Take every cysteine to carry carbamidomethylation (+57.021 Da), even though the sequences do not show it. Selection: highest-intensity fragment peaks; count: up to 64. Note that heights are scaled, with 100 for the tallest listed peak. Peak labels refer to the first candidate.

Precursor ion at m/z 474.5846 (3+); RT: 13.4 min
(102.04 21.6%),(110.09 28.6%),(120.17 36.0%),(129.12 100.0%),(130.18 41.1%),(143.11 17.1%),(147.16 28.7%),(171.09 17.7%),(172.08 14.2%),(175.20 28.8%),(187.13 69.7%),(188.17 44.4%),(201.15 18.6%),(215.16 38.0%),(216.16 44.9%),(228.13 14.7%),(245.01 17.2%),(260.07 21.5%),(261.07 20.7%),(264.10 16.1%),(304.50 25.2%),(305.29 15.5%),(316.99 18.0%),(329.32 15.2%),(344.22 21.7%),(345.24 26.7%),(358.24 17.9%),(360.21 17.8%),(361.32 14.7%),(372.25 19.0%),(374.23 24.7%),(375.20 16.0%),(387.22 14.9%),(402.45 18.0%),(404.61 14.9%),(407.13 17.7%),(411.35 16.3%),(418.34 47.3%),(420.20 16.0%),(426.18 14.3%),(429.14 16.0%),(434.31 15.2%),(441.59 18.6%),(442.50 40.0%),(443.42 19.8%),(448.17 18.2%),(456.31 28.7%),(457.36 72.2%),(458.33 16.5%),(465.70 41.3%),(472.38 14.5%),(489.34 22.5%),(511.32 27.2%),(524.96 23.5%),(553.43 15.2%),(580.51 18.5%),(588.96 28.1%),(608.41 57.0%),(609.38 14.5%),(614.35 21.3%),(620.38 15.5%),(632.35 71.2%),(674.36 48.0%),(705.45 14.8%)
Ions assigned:
- 147.16: y1
- 374.23: y4
- 511.32: y5
- 608.41: y6
- 472.38: b4
- 614.35: b6
- 372.25: b7^2+
- 456.31: b9^2+
- 553.43: b11^2+
- 129.12: y1-18
- 329.32: a3
- 228.13: b2 or y2-18
- 588.96: b12^2+ or y12-18^2+
- 110.09: immonium H
- 609.38: y6 M+1
Match: KVEDAAEAPHGAVK
Certainty: very strong
Formula: C61H100N18O21
Calculated monoisotopic mass: 1420.7310 Da
Mass error: +0.7 ppm
Explained intensity: 26%
Bond coverage: 8 of 13
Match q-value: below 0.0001
Precursor neutral mass: 1420.732 Da
Stretches of unproven order: K1-D4, A12-V13

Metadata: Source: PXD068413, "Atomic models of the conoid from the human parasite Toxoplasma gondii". Source organism: Toxoplasma gondii. Peptides were produced with trypsin as the protease. Instrument = Orbitrap Eclipse. Fragments were measured at unit resolution, so match them within 0.5 m/z.